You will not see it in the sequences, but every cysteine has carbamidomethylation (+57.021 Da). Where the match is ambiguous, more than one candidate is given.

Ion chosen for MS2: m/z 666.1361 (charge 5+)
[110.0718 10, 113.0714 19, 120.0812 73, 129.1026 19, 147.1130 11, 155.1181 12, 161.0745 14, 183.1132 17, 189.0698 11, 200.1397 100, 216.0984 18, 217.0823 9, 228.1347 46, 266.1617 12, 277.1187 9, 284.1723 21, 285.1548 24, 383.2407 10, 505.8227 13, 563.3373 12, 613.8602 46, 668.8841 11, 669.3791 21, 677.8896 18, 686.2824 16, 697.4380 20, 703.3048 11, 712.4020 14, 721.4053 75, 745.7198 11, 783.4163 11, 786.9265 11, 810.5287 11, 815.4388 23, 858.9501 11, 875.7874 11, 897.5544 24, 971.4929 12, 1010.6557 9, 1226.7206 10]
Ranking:
#1 NLGMTDAFELGKADFSGMSQTDLSLSKVVHK [0.99]
Modified residues: none | Theoretical neutral mass: 3325.6323 Da | Error: +3.6 ppm | Bond coverage: 19 of 30 | Source protein: Serpin B6 (SERPINB6, P35237) | Protein's organism: Homo sapiens
Peaks accounted for: {"y1": 147.1130, "y2": 284.1723, "y3": 383.2407, "y6": 697.4380, "y7": 810.5287, "y8": 897.5544, "y9++": 505.8227, "y10++": 563.3373, "y11": 1226.7206, "y11++": 613.8602, "y12++": 677.8896, "y13++": 721.4053, "y14++": 786.9265, "y15++": 815.4388, "y16++": 858.9501, "y21+++": 745.7198, "y22+++": 783.4163, "b2": 228.1347, "b3": 285.1548, "b7": 703.3048, "y1-H2O": 129.1026, "y2-H2O": 266.1617, "y12-H2O++": 668.8841, "y12-NH3++": 669.3791, "y13-H2O++": 712.4020, "b7-NH3": 686.2824, "a2": 200.1397, "internal-GM-CO": 161.0745, "internal-GM": 189.0698, "internal-SQ": 216.0984, "internal-TD": 217.0823, "internal-FE": 277.1187, "immonium H": 110.0718, "immonium F": 120.0812}

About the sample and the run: The biological source of the sample is Homo sapiens. The enzyme used for digestion was trypsin. Ion dissociation was performed by HCD.